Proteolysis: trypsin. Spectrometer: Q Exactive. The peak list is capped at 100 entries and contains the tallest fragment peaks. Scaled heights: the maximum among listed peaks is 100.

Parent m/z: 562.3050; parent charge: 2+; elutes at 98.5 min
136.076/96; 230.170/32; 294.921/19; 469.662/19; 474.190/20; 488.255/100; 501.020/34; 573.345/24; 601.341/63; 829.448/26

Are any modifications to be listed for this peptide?
Affirmative: a TMT 6/10/11-plex tag on the N-terminus.

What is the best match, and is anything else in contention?
1. (+229.16)-EEILDYI, strong, 90%

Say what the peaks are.
b2+ at 488.255, b3+ at 601.341, b5+ at 829.448, a3+ at 573.345, imm Y at 136.076, tag ion at 230.170

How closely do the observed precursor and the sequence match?
Calc. m/z 562.3078, error -5.1 ppm.

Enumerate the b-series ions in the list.
b2, b3 and b5.

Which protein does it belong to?
Collagen alpha-6(VI) chain isoform X1 (LOC100535278, A0AC58H351), residues 101 to 107; number of other genes with the same peptide: 1.

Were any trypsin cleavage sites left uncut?
Missed cleavages: none.